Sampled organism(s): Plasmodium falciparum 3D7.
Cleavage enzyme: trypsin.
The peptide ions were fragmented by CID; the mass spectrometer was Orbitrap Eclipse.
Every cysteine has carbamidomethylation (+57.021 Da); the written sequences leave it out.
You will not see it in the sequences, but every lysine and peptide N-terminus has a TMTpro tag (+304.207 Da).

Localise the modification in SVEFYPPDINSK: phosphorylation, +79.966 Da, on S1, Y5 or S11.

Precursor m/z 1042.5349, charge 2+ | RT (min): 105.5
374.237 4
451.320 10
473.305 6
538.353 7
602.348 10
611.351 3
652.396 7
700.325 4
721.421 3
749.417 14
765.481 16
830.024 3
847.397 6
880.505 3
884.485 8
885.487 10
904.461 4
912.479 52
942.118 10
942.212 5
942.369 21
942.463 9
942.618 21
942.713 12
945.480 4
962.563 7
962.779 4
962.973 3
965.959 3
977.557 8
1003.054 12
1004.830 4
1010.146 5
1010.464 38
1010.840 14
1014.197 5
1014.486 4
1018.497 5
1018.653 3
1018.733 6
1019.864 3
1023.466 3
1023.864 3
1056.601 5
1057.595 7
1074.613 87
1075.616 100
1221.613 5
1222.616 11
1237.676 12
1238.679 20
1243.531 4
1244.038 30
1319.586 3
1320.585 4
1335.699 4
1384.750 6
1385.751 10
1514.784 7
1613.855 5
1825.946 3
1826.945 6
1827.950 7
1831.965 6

The answer is S1, corresponding to S[Phospho]VEFYPPDINSK. Placement on S1 fits b4 at 847.397, y8 at 1237.676 and y9 at 1384.750; placement on Y5 does not. Fits S1, not S11: y4 at 765.481, b5 at 1010.464 and y7 at 1074.613.

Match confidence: 99%
Fragment matches:
451.32	y1
538.35	y2
652.40	y3
765.48	y4
880.51	y5
977.56	y6
1074.61	y7
1237.68	y8
1384.75	y9
700.33	b3
847.40	b4
1010.46	b5
1319.59	b8
1056.60	y7-H2O
1057.60	y7-NH3
473.31	b2-H3PO4
602.35	b3-H3PO4
749.42	b4-H3PO4
912.48	b5-H3PO4
1221.61	b8-H3PO4
1075.62	y7 13C
1320.59	b8 13C